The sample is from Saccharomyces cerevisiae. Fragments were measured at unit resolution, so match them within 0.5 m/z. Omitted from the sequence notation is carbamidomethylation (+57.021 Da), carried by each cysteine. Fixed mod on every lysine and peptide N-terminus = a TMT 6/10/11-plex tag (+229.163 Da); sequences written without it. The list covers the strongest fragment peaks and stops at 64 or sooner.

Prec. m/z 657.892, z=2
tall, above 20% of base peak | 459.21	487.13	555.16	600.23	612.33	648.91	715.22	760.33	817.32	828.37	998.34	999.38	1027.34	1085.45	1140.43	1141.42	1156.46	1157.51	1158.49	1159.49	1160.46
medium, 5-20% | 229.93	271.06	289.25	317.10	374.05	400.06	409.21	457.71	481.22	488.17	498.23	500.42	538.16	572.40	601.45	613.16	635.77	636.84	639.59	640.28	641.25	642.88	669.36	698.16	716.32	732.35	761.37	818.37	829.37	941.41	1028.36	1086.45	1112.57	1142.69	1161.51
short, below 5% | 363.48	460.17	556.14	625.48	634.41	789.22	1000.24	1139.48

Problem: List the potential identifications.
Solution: SGIICGPILR, probability 0.99

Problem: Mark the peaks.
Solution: 271.06 is y2-17 | 317.10 is b1 | 374.05 is b2 | 459.21 is a3 | 481.22 is y4-17 | 487.13 is b3 | 488.17 is b3 isotope | 498.23 is y4 | 538.16 is y5-17 | 555.16 is y5 | 556.14 is y5 isotope | 600.23 is b4 | 648.91 is prec-18^2+ | 698.16 is y6-17 | 715.22 is y6 | 716.32 is y6 isotope | 760.33 is b5 | 761.37 is b5 isotope | 789.22 is a6 | 817.32 is b6 | 818.37 is b6 isotope | 828.37 is y7 | 829.37 is y7 isotope | 941.41 is y8 | 998.34 is y9 | 999.38 is y9 isotope | 1027.34 is b8 | 1028.36 is b8 isotope | 1140.43 is b9 | 1141.42 is b9 isotope

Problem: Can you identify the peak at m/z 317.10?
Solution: m/z 317.10 corresponds to b1, i.e. the first residue (S), charge 1+.

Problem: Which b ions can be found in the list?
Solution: b1, b2, b3, b4, b5, b6, b8 and b9.

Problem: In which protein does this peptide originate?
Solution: Uncharacterized protein YGR266W (YGR266W, P53326), residues 35 to 44.